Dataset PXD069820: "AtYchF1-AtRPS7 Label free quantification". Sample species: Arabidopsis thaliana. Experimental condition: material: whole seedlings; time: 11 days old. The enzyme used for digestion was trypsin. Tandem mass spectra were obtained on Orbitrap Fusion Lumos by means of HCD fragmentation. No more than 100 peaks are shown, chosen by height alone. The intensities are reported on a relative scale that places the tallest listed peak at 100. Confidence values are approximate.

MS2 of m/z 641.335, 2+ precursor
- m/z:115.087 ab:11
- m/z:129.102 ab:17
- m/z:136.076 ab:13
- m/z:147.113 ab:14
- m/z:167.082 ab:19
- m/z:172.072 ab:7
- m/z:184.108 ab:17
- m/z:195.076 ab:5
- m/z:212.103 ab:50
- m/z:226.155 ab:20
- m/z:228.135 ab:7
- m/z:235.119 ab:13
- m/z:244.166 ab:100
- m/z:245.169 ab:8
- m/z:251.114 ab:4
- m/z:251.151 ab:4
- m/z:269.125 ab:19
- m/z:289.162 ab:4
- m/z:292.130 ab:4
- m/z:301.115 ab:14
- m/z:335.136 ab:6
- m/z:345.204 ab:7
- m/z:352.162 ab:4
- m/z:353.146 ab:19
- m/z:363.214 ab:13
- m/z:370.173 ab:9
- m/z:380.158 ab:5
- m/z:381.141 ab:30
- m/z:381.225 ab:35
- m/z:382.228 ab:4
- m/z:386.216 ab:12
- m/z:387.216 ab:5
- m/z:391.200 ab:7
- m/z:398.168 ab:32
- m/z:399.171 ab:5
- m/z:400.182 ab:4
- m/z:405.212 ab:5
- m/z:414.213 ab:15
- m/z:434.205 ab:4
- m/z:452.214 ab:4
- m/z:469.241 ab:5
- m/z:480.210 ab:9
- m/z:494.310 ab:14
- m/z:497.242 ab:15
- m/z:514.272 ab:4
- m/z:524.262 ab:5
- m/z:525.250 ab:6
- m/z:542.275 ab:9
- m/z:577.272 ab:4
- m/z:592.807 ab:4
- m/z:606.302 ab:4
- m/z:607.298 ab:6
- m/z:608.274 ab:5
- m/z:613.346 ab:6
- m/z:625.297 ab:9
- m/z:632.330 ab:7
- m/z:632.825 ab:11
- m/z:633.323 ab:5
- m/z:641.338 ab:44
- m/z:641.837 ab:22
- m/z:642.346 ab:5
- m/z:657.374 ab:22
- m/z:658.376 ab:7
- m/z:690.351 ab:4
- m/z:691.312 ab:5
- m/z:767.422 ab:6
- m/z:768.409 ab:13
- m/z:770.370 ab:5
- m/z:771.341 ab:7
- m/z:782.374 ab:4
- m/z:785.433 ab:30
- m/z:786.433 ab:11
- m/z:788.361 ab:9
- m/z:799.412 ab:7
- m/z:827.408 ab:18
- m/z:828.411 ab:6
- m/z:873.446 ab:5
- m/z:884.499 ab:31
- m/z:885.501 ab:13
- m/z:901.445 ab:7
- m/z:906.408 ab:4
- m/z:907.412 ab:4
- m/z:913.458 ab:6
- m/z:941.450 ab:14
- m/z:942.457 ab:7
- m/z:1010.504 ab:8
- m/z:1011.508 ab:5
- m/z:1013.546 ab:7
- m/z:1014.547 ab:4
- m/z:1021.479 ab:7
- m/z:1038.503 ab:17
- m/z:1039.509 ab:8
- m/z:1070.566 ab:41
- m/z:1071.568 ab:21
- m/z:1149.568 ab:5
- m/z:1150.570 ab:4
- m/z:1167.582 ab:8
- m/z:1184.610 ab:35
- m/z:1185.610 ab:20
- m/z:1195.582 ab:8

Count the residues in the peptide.
Number of residues: 11.

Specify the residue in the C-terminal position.
It is lysine (K).

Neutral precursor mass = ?
1280.655 Da = 2 × (m/z − 1.00728).

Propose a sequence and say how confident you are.
PNGEVQYLHPK
Probability: 99%
Other candidates: none found

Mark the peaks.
{"129.102": "y1-H2O", "136.076": "immonium Y", "147.113": "y1", "172.072": "internal NG", "184.108": "a2", "195.076": "b2-NH3", "212.103": "b2", "226.155": "y2-H2O", "228.135": "internal VQ", "235.119": "internal HP", "244.166": "y2", "245.169": "y2 13C", "251.114": "b3-H2O", "251.151": "internal LH", "269.125": "b3", "292.130": "internal QY", "301.115": "internal NGE", "363.214": "y3-H2O", "370.173": "a4", "380.158": "b4-H2O", "381.141": "b4-NH3", "381.225": "y3", "382.228": "y3 13C", "391.200": "internal VQY", "398.168": "b4", "399.171": "b4 13C", "400.182": "internal NGEV", "405.212": "internal QYL", "414.213": "internal YLH", "469.241": "a5", "480.210": "b5-NH3", "494.310": "y4", "497.242": "b5", "542.275": "internal QYLH", "592.807": "y10++", "608.274": "b6-NH3", "625.297": "b6", "632.330": "precursor-H2O++", "632.825": "precursor-NH3++", "633.323": "precursor-NH3++ 13C", "641.338": "precursor++", "641.837": "precursor++ 13C", "657.374": "y5", "658.376": "y5 13C", "768.409": "y6-NH3", "785.433": "y6", "786.433": "y6 13C", "788.361": "b7", "873.446": "a8", "884.499": "y7", "885.501": "y7 13C", "901.445": "b8", "1010.504": "a9", "1011.508": "a9 13C", "1013.546": "y8", "1014.547": "y8 13C", "1021.479": "b9-NH3", "1038.503": "b9", "1039.509": "b9 13C", "1070.566": "y9", "1071.568": "y9 13C", "1167.582": "y10-NH3", "1184.610": "y10", "1185.610": "y10 13C"}

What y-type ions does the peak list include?
y1, y2, y3, y4, y5, y6, y7, y8, y9 and y10.

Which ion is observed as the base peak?
m/z 244.166, ion y2, the last 2 residues (PK), charge 1+.

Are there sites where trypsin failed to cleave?
None were missed.

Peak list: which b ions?
b2, b3, b4, b5, b6, b7, b8 and b9.